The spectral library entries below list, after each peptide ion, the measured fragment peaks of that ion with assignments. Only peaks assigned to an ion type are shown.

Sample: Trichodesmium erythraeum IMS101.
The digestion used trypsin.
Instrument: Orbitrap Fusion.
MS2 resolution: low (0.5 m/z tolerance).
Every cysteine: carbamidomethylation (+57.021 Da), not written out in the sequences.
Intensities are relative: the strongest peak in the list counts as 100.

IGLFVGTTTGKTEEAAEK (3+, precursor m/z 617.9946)
peak_mz:147.2, RelativeIntensity:35.8, annotation:y1
peak_mz:171.1, RelativeIntensity:56.4, annotation:b2
peak_mz:276.2, RelativeIntensity:25.6, annotation:y2
peak_mz:284.2, RelativeIntensity:33.6, annotation:b3
peak_mz:347.2, RelativeIntensity:25.8, annotation:y3
peak_mz:418.2, RelativeIntensity:35.6, annotation:y4
peak_mz:431.2, RelativeIntensity:14.0, annotation:b4
peak_mz:532.3, RelativeIntensity:21.0, annotation:y10 2+
peak_mz:547.2, RelativeIntensity:28.3, annotation:y5
peak_mz:559.3, RelativeIntensity:13.9, annotation:a6
peak_mz:582.7, RelativeIntensity:25.5, annotation:y11 2+
peak_mz:587.3, RelativeIntensity:13.0, annotation:b6
peak_mz:633.3, RelativeIntensity:21.1, annotation:y12 2+
peak_mz:644.3, RelativeIntensity:64.8, annotation:b13-H2O 2+
peak_mz:661.8, RelativeIntensity:100.0, annotation:y13 2+
peak_mz:676.3, RelativeIntensity:16.7, annotation:y6
peak_mz:711.3, RelativeIntensity:86.5, annotation:y14 2+
peak_mz:777.3, RelativeIntensity:70.5, annotation:y7
peak_mz:778.3, RelativeIntensity:22.6, annotation:y7 isotope
peak_mz:785.3, RelativeIntensity:64.0, annotation:y15 2+
peak_mz:870.4, RelativeIntensity:34.6, annotation:y17 2+
peak_mz:905.4, RelativeIntensity:26.7, annotation:y8
peak_mz:962.4, RelativeIntensity:71.4, annotation:y9
peak_mz:963.5, RelativeIntensity:29.3, annotation:y9 isotope
peak_mz:1063.5, RelativeIntensity:56.4, annotation:y10
peak_mz:1064.5, RelativeIntensity:34.7, annotation:y10 isotope
peak_mz:1164.5, RelativeIntensity:50.4, annotation:y11
peak_mz:1165.6, RelativeIntensity:27.6, annotation:y11 isotope
peak_mz:1265.6, RelativeIntensity:20.7, annotation:y12
peak_mz:1266.6, RelativeIntensity:14.3, annotation:y12 isotope
peak_mz:1322.6, RelativeIntensity:87.9, annotation:y13
peak_mz:1323.6, RelativeIntensity:50.3, annotation:y13 isotope
Probability correct: 99%